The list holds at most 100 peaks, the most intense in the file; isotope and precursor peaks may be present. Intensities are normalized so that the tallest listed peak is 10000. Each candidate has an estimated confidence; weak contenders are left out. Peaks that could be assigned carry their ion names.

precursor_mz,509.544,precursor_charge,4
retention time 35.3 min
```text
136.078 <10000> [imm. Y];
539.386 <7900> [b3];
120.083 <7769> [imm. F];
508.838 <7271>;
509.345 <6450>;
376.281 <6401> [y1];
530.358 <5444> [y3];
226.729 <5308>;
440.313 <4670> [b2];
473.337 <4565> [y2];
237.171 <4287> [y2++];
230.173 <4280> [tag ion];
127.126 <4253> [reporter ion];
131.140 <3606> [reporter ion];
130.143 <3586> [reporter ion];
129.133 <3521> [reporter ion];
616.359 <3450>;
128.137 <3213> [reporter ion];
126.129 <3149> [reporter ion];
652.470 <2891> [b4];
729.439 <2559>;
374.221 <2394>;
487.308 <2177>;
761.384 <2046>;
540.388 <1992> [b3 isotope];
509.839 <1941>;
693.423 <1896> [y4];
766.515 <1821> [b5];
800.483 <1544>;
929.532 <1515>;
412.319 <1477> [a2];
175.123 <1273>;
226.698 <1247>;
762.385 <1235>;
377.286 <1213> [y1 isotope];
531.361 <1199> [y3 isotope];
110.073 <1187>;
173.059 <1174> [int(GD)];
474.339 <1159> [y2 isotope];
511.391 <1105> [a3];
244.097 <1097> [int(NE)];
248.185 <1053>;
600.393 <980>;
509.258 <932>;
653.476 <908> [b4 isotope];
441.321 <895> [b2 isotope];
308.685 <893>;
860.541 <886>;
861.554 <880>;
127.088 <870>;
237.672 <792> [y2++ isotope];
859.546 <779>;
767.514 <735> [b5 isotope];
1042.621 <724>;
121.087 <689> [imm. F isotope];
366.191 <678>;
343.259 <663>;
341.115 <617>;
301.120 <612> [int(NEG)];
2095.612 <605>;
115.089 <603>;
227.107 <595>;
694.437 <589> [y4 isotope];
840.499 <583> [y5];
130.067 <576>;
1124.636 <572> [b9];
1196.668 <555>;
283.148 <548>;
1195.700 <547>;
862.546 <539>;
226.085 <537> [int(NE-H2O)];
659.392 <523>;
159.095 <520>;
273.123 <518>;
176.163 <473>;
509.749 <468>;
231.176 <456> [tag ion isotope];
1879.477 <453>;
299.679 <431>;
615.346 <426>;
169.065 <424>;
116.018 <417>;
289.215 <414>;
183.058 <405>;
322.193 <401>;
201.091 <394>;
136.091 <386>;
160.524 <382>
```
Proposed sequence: [TMT6plex]-PLVLNEGDGAFYGPK[TMT6plex] (prob. 0.99)
Modifications: a TMT 6/10/11-plex tag on the N-terminus and a TMT 6/10/11-plex tag on K15
Chemical formula: C89[13C]8H149N19[15N]2O26
Explained intensity: 62%
Observed mass: 2034.147 Da
Residues the ladder does not order: P1-L2, E6-G9

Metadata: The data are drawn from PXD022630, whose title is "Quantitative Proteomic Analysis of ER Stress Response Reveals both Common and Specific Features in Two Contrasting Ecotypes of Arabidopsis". The sample was prepared from Arabidopsis thaliana. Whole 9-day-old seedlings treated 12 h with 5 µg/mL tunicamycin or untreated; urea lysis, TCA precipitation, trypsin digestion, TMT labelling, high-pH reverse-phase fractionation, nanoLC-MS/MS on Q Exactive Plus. Sample details: material: whole seedlings. The proteins had been digested by trypsin. MS/MS fragmentation: HCD.